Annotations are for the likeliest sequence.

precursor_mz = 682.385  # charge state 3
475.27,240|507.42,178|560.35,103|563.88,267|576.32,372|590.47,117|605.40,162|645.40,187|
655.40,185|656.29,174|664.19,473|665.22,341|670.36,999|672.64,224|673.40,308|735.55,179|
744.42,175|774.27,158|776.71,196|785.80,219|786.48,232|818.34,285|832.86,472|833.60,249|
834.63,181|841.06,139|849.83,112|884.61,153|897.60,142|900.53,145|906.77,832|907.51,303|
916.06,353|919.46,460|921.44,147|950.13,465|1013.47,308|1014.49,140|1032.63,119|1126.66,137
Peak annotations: {"y_4": 475.27, "y_5 +T": 576.32, "y_7 +EL": 818.34, "y_8 +T": 919.46, "y_9 +L": 1032.63, "y_16^2+": 916.06, "b_5": 560.35, "b_6 +L": 673.40, "b_7 +L": 786.48, "b_8 +N": 900.53, "b_9 +I": 1013.47, "b_9^2+": 507.42, "b_10 +L": 1126.66, "b_10^2+": 563.88, "b_13^2+ +TEL": 735.55, "b_14^2+ +T": 785.80, "b_15^2+ +Q": 849.83, "b_16^2+ +L": 906.77, "b_17^2+ +S": 950.13, "b_6-18": 655.40, "b_11-18^2+": 605.40, "b_15-18^2+": 841.06, "b_16-18^2+": 897.60, "b_9 isotope": 1014.49}
Candidates, best first:
1) TLTDELLNILTELTQLSK | 99%
Modified residues: none; Theoretical neutral mass: 2044.1304 Da; Matched intensity: 57%; Cleavages seen: 13 of 17; Organism: Homo sapiens; Observed mass: 2044.133 Da; Residues whose order the peaks leave open: T1-L2, T3-E5, E12-L13

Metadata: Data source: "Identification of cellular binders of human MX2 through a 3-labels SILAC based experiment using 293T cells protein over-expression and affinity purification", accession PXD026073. The sample was prepared from Homo sapiens. Sample details: strain: 293T; material: cell lysate; extract: streptavidin affinity purification. Digestion enzyme: trypsin. The mass spectrometer used for acquisition was LTQ Orbitrap Velos. The fragment scans are low resolution (about ±0.5 m/z).